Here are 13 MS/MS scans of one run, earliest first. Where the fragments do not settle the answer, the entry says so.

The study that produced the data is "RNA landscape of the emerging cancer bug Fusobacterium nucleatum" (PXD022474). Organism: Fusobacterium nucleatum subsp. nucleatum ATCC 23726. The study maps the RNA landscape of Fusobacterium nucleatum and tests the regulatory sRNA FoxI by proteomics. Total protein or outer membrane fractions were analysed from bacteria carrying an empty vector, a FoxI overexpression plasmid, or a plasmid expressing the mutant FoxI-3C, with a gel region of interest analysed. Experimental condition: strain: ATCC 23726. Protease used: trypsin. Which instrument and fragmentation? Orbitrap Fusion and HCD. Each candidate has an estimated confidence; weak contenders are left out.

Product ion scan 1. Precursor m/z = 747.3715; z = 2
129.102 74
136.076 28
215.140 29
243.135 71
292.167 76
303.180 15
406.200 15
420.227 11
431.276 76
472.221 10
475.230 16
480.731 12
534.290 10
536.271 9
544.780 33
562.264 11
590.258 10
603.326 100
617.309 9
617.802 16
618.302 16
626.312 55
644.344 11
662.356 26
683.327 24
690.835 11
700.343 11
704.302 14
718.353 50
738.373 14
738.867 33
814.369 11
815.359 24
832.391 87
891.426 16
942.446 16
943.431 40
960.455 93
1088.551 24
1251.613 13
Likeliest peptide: LEYKQNN(+0.98)GDAGRK - very high, 99%
Peak annotations: 603.326 [y6], 960.455 [y9], 832.391 [y8], 431.276 [y4], 292.167 [int. YK], 129.102 [y1-18], 243.135 [b2], 626.312 [y11^2], 718.353 [y7], 943.431 [y9-17], 738.867 [parent-17^2], 544.780 [y10^2], 215.140 [a2], 136.076 [immonium Y], 662.356 [b5], 1088.551 [y10], 618.302 [y11-17^2 13C], 617.802 [y11-17^2], 942.446 [y9-18], 891.426 [b7], 406.200 [b3], 738.373 [parent-18^2], 1251.613 [y11], 480.731 [y9^2], 700.343 [y7-18], 644.344 [b5-18], 420.227 [int. YKQ], 690.835 [y12^2], 472.221 [y9-17^2], 534.290 [b4], 536.271 [y10-17^2], 617.309 [y11-18^2]

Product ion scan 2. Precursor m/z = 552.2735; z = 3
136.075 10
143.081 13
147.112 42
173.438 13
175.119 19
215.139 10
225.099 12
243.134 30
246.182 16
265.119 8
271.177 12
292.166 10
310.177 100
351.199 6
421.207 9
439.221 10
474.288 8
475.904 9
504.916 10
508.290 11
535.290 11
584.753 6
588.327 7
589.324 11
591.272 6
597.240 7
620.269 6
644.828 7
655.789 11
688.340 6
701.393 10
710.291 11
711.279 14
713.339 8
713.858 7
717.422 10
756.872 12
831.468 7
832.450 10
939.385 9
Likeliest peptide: AASHNDNLDKN(+0.98)EVVK - high, 90%; else AASHN(+0.98)DNLDKNEVVK - very low, 5%
Peak annotations (best match): 147.112 [y1], 246.182 [y2], 143.081 [b2], 756.872 [y13^2], 655.789 [b12^2], 710.291 [b7], 589.324 [y5], 717.422 [y6], 832.450 [y7], 504.916 [y13^3], 475.904 [y12^3], 474.288 [y4], 644.828 [y11^2], 591.272 [b11^2]

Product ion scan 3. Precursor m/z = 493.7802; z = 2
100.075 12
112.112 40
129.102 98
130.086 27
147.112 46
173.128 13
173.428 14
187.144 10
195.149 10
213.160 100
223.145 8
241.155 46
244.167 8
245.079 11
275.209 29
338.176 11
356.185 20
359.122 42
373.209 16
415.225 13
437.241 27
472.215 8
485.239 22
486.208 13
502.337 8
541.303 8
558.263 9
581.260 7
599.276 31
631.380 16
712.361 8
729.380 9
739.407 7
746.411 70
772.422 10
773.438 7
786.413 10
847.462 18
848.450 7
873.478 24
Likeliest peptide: no reliable match

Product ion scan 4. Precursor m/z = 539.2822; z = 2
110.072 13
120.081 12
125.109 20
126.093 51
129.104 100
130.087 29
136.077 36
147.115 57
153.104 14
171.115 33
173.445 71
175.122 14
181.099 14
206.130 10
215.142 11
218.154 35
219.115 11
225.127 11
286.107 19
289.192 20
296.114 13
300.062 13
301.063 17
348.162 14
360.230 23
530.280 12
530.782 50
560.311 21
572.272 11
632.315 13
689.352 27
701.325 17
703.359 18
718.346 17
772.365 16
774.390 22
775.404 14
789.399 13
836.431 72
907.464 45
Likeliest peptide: (+42.01)-KAFEAEAAAK - high, 90%
Peak annotations: 129.104 [y1-18], 836.431 [y8], 147.115 [y1], 530.782 [parent-17^2], 907.464 [y9], 218.154 [y2], 171.115 [b1], 130.087 [y1-17], 689.352 [y7], 360.230 [y4], 560.311 [y6], 289.192 [y3], 701.325 [b6-17], 718.346 [b6], 772.365 [b7-17], 348.162 [int. AFE], 789.399 [b7], 120.081 [immonium F], 530.280 [parent-18^2], 219.115 [int. AF], 225.127 [b2-17], 572.272 [b5-17]

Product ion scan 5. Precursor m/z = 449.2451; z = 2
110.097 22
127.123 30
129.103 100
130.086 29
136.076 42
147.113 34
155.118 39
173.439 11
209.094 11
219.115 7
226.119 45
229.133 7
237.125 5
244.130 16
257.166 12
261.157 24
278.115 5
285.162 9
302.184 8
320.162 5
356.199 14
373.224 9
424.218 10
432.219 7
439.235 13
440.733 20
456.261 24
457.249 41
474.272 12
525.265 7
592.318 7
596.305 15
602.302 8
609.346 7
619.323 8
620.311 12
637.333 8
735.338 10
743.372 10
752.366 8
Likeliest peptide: (+26.02)-KFATYNK - high, 90%
Peak annotations: 129.103 [y1-18], 136.076 [immonium Y], 457.249 [b4-17], 155.118 [b1], 147.113 [y1], 127.123 [a1], 130.086 [y1-17], 261.157 [y2], 456.261 [b4-18], 440.733 [parent-17^2], 244.130 [y2-17], 596.305 [y5], 356.199 [b3-17], 474.272 [b4], 620.311 [b5-17], 743.372 [y6], 424.218 [y3], 285.162 [b2-17], 373.224 [b3], 619.323 [b5-18], 302.184 [b2], 637.333 [b5], 525.265 [y4], 219.115 [int. FA], 320.162 [int. FAT], 278.115 [int. YN]

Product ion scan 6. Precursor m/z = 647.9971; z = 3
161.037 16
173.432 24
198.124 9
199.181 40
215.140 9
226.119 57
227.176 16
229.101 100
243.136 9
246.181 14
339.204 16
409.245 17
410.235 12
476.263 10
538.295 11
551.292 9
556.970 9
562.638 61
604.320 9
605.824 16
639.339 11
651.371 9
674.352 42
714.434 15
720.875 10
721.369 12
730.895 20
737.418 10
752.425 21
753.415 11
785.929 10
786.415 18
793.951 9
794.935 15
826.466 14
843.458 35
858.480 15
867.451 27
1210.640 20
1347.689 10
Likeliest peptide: C(+39.99)IPQIHGASKDTLEYVK - moderate, 75%
Peak annotations: 229.101 [a2], 562.638 [y15^3], 226.119 [int. PQ], 674.352 [y12^2], 843.458 [y15^2], 867.451 [y7], 752.425 [y6], 1210.640 [y11], 730.895 [y13^2], 786.415 [y14-17^2], 409.245 [y3], 339.204 [int. IPQ], 605.824 [y11^2], 794.935 [y14^2], 246.181 [y2], 538.295 [y4], 476.263 [int. PQIH], 1347.689 [y12], 785.929 [y14-18^2], 215.140 [int. TL], 604.320 [int. PQIHGA], 243.136 [int. LE], 651.371 [y5], 198.124 [int. PQ-28]

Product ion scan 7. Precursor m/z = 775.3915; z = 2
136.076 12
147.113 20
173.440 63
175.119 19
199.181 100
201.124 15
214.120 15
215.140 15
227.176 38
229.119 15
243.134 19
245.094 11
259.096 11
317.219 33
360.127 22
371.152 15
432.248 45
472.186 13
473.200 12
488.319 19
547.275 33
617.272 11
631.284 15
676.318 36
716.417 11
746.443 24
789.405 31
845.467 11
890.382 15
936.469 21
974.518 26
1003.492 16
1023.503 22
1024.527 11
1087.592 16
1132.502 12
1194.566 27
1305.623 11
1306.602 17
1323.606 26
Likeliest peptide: ILEGNSFLEDN(+0.98)GIK - very high, 99%
Peak annotations: 199.181 [a2], 432.248 [y4], 227.176 [b2], 676.318 [y6], 317.219 [y3], 547.275 [y5], 789.405 [y7], 1194.566 [y11], 1323.606 [y12], 1023.503 [y9], 936.469 [y8], 147.113 [y1], 243.134 [int. LE], 215.140 [int. LE-28]

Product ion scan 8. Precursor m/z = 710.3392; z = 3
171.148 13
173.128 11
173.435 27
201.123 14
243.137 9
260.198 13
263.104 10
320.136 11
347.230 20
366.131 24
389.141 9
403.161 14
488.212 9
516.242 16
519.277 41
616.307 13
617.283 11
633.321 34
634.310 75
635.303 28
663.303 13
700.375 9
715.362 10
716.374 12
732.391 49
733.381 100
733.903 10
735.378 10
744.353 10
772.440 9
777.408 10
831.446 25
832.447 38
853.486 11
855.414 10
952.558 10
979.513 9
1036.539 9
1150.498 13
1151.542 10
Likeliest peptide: FDGTIEVTDDGFVVN(+0.98)GDSIK - very high, 98%
Peak annotations: 733.381 [y7], 634.310 [y6], 519.277 [y5], 832.447 [y8], 635.303 [a6], 347.230 [y3], 516.242 [b5-18], 201.123 [int. VT], 403.161 [b4-18], 663.303 [b6], 1150.498 [b11], 260.198 [y2], 616.307 [y6-18], 173.128 [int. VT-28], 617.283 [y6-17], 263.104 [b2], 744.353 [b7-18], 715.362 [y7-18], 979.513 [y9], 243.137 [int. IE], 1036.539 [y10]

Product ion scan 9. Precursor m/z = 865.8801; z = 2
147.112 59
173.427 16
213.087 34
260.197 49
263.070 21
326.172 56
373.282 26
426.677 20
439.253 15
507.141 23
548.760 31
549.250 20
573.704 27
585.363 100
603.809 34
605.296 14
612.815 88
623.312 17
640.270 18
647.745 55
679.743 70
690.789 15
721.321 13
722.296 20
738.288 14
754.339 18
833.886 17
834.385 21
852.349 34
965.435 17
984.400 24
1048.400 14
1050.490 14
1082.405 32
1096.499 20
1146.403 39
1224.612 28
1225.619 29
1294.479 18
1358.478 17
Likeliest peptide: M(+15.99)DEDPLLYDPDIIK with a calcium ion in place of two protons (+37.947 Da) (unlocalised) - low, 40%
Peak annotations: 585.363 [y5], 612.815 [y10^2], 147.112 [y1], 326.172 [int. DPL], 260.197 [y2], 1146.403 [b9], 213.087 [int. DP], 603.809 [y10-18^2], 1082.405 [b9-64], 1225.619 [y10 13C], 1224.612 [y10], 373.282 [y3], 507.141 [b4], 263.070 [b2], 834.385 [parent-64^2 13C], 1294.479 [b11-64], 640.270 [int. PLLYD(+37.95)], 1358.478 [b11], 833.886 [parent-64^2], 439.253 [int. DPLL]

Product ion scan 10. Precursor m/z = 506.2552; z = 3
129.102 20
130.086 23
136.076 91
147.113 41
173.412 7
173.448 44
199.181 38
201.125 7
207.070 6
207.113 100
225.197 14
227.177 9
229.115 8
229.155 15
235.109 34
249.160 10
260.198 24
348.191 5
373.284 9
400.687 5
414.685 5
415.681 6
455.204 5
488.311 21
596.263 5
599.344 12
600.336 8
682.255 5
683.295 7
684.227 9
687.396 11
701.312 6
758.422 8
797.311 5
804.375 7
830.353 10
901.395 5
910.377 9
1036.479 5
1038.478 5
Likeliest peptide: AYLISEEAQDLLK plus an aluminium ion in place of three protons (+23.958 Da), site not determined - high, 90%
Peak annotations: 207.113 [a2], 136.076 [immonium Y], 147.113 [y1], 199.181 [int. LI-28], 235.109 [b2], 260.198 [y2], 130.086 [y1-17], 488.311 [y4], 129.102 [y1-18], 599.344 [y5-17], 687.396 [y6], 830.353 [b7], 373.284 [y3], 227.177 [int. LI], 201.125 [int. IS], 683.295 [b6-18], 701.312 [b6], 348.191 [b3], 1038.478 [y9-18], 901.395 [b8]

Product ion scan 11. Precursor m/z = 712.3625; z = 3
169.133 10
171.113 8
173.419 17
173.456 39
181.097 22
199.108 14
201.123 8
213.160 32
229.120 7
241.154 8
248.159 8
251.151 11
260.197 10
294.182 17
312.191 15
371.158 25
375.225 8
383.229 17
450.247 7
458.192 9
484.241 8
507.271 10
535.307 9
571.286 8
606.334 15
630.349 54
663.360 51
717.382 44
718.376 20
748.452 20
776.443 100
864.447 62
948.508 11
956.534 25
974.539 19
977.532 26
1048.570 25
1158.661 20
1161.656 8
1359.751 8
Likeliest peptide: none found

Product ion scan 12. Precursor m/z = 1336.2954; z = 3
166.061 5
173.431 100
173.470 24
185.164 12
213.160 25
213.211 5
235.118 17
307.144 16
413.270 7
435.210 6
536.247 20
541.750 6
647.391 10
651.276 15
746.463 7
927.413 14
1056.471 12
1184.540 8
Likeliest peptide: VLVTPHVGSYTDEAASNM(+15.99)IETSFENLKEYLDTGAC(+57.02)K isolated at M+1 - low, 60%; else VLVTPHVGSYTDEAASN(+0.98)M(+15.99)IETSFENLKEYLDTGAC(+57.02)K - very low, 15%; else VLVTPHVGSYTDEAASNM(+15.99)IETSFEN(+0.98)LKEYLDTGAC(+57.02)K - very low, 15%
Peak annotations (best match): 213.160 [b2], 536.247 [y5], 235.118 [int. PH], 307.144 [y2], 651.276 [y6], 927.413 [y8], 1056.471 [y9], 185.164 [a2], 647.391 [b6], 1184.540 [y10], 413.270 [b4], 746.463 [b7], 435.210 [y4]

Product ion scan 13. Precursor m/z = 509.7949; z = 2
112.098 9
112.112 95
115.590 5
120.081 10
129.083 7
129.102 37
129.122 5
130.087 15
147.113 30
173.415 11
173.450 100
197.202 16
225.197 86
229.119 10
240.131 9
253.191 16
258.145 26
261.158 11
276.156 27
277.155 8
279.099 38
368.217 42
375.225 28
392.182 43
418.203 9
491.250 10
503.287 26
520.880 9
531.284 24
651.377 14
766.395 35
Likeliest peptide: (+26.02)-ILDYIVEK - high, 90%
Peak annotations: 112.112 [a1], 225.197 [a2], 392.182 [int. LDY], 368.217 [b3], 279.099 [int. DY], 129.102 [y1-18], 766.395 [y6], 147.113 [y1], 375.225 [y3], 276.156 [y2], 258.145 [y2-18], 503.287 [a4], 531.284 [b4], 253.191 [b2], 130.087 [y1-17], 651.377 [y5], 229.119 [int. LD], 491.250 [int. DYIV], 277.155 [int. YI]